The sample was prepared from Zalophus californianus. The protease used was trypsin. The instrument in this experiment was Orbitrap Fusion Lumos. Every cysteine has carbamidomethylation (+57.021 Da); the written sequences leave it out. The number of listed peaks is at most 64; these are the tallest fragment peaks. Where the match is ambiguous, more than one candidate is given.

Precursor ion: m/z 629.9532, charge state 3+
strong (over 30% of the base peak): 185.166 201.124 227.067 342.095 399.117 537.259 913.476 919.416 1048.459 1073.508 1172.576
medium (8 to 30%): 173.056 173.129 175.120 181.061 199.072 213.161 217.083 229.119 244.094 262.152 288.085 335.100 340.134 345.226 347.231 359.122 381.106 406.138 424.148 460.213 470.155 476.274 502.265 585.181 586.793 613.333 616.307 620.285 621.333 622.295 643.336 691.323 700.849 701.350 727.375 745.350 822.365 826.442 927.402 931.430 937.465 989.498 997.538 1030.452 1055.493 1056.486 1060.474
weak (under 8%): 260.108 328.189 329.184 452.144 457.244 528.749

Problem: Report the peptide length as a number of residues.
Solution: 17 residues long.

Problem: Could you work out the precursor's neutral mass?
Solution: 1886.838 Da = 3 × (m/z − 1.00728).

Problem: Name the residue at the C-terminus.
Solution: Lysine (K).

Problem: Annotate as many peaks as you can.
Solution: y3 (347.231) | y4 (476.274) | y5 (613.333) | y6 (727.375) | y7 (826.442) | y8 (913.476) | y8++ (457.244) | y9 (1073.508) | y9++ (537.259) | y10 (1172.576) | y10++ (586.793) | y11++ (643.336) | y12++ (700.849) | y9-H2O (1055.493) | y9-NH3 (1056.486) | y9-NH3++ (528.749) | b2-H2O (227.067) | b3-H2O (342.095) | b4-H2O (399.117) | b5-H2O (470.155) | b6-H2O (585.181) | a2 (217.083) | DGA internal (244.094) | DDG internal (288.085) | DIV internal (328.189) | DDGA internal (359.122) | y12++ M+1 (701.350)

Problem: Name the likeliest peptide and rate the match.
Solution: EDDGADIVCSVNHESLK
Reliability: 0.99
Probable second peptide in the scan: VIEPMACDGLR/2 at m/z 630.81, with y1 (175.120) | b2 (213.161) | y3 (345.226) | y5 (620.285) | y6 (691.323) | y7 (822.365) | y8 (919.416) | y9 (1048.459)